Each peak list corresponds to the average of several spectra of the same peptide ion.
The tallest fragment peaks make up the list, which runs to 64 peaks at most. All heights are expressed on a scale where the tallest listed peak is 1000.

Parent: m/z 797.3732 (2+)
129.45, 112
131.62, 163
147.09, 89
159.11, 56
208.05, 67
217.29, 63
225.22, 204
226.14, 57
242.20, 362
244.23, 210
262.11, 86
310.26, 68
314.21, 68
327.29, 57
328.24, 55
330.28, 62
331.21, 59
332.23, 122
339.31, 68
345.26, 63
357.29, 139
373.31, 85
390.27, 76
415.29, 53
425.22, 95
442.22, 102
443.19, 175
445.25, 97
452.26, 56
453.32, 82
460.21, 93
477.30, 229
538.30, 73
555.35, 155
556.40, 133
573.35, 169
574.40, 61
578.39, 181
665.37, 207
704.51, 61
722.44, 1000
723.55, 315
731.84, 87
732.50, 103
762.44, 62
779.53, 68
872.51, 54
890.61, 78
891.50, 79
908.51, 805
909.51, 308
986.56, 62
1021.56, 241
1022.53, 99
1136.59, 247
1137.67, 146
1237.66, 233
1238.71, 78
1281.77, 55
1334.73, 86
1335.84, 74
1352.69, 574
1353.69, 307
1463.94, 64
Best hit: IQDTDLWGSTSQDK
Estimated confidence: confident
Close rivals: nothing close
Mods: none | Formula: C67H104N18O27 | Monoisotopic mass: 1592.7318 Da | Matched intensity: 75% | Order not fixed by the main ion series: I1-Q2
Fragment assignments: 147.09 is y1; 159.11 is immonium W; 225.22 is b2-NH3; 242.20 is b2; 244.23 is y2-H2O; 262.11 is y2; 339.31 is b3-H2O; 357.29 is b3; 373.31 is y3-NH3; 390.27 is y3; 460.21 is y4-NH3; 477.30 is y4; 555.35 is b5-H2O; 573.35 is b5; 574.40 is b5 isotope; 578.39 is y5; 665.37 is y6; 704.51 is y7-H2O; 722.44 is y7; 723.55 is y7 isotope; 872.51 is b7; 890.61 is y8-H2O; 891.50 is y8-NH3; 908.51 is y8; 909.51 is y8 isotope; 1021.56 is y9; 1022.53 is y9 isotope; 1136.59 is y10; 1137.67 is y10 isotope; 1237.66 is y11; 1238.71 is y11 isotope; 1334.73 is y12-H2O; 1335.84 is y12-H2O isotope; 1352.69 is y12; 1353.69 is y12 isotope

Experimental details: organism=Zea mays. The peptide ions were fragmented by HCD. Expect fragment mass errors of up to 0.5 m/z.